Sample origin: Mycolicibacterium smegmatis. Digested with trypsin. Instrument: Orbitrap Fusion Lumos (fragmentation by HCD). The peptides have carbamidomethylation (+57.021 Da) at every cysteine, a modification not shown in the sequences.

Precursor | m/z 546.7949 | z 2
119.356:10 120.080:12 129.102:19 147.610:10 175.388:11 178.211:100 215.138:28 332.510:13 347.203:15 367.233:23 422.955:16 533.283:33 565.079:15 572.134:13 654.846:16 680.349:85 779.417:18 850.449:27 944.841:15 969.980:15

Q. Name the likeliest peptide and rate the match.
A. ELAVFWTAR
Assignment confidence: 99%

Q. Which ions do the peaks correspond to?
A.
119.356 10 ?
120.080 12 immonium F
129.102 19 ?
147.610 10 ?
175.388 11 ?
178.211 100 ?
215.138 28 a(2)
332.510 13 ?
347.203 15 y(3)
367.233 23 ?
422.955 16 ?
533.283 33 y(4)
565.079 15 ?
572.134 13 ?
654.846 16 ?
680.349 85 y(5)
779.417 18 y(6)
850.449 27 y(7)
944.841 15 ?
969.980 15 ?